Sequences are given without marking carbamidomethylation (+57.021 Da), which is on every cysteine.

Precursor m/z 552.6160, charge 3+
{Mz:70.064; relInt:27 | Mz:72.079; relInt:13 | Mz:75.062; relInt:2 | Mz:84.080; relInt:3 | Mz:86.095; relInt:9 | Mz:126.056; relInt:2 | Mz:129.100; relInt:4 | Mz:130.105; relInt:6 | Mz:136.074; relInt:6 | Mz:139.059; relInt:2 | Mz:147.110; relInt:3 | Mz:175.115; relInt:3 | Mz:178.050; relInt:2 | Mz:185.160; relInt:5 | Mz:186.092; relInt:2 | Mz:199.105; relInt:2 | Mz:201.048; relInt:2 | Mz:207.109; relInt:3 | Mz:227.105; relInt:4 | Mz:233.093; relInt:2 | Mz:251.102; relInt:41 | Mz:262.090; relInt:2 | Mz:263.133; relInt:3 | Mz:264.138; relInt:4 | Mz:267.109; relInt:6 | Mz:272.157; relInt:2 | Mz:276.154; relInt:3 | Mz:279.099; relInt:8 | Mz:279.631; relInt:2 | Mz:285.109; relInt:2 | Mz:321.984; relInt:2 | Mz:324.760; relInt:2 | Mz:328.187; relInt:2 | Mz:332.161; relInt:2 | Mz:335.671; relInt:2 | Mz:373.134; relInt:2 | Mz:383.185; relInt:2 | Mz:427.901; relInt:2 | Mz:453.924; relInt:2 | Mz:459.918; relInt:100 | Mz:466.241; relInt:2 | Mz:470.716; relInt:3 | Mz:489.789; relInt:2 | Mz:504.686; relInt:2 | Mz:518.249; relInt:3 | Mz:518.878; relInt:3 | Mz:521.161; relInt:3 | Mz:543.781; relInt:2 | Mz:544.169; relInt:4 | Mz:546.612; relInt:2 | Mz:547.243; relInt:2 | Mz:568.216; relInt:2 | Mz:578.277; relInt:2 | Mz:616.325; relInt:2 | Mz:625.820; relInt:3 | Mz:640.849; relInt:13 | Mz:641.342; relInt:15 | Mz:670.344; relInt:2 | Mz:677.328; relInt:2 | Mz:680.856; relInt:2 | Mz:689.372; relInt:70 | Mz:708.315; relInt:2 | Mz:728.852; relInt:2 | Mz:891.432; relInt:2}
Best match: DYPPELSALKEHEK
Chance of being right: 0.90
Not ruled out: none
Modifications: none
Molecular formula: C74H114N18O25
Explained intensity: 68%
Protein: HEAT repeat domain-containing protein (HFX_1018, I3R3C6)
Protein positions: 213-226
Precursor neutral mass: 1654.826 Da
Peak identities: imm P = 70.064, imm K-NH3 = 84.080, imm L/I = 86.095, imm Y = 136.074, y1 = 147.110, y3^2 = 207.109, a2 = 251.102, internal EH = 267.109, internal LSA = 272.157, y2 = 276.154, b2 = 279.099, y12^3 = 459.918, p-H2O^3 = 546.612, y11^2 = 640.849, y5 = 670.344, y12-NH3^2 = 680.856, y12^2 = 689.372

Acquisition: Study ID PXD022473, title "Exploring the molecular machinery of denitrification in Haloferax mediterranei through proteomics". This sample is of Haloferax mediterranei ATCC 33500 origin. The sample: strain: R-4 (ATCC 33500); material: membrane fraction (detergent micelles); genotype: wild type; treatment: anaerobic with 50 mM nitrate (denitrifying); time: 6 days anaerobic incubation; medium: 20% salt water with 0.5% yeast extract; extract: Triton X-100 solubilised membrane proteins; method: reversed-phase peptide LC, positive ESI QTOF, Auto MS/MS. The proteins had been digested by trypsin. Fragment ions were generated by CID.